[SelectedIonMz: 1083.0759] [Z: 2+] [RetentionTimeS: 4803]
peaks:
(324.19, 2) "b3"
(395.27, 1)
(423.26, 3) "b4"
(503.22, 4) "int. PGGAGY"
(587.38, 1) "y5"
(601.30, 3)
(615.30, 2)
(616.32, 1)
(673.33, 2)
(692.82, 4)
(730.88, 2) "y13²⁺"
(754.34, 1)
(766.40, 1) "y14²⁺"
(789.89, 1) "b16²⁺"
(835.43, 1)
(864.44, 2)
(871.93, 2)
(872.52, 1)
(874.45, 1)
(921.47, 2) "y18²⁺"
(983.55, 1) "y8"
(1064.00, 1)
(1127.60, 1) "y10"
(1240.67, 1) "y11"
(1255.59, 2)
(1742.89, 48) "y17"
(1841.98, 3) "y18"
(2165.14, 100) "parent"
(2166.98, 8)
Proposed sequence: (-17.03)-QVLVPGGAGYIGSHC(+57.02)VVELVK [90%]
Mods: cyclisation to pyroglutamate on the N-terminus and carbamidomethylation on C15; Molecular formula: C98H157N25O28S; Monoisotopic mass: 2164.1351 Da; Error: +1.0 ppm; Share of listed intensity explained: 84%; Cleavages seen: 8 of 20; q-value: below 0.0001; Stretches of unproven order: Q1-L3, P5-G7, G9-Y10, G12-S13, H14-V16, V17-K21

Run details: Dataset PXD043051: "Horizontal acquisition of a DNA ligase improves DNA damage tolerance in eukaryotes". The sample comes from Adineta vaga. Digestion: trypsin. Data acquired on timsTOF Pro.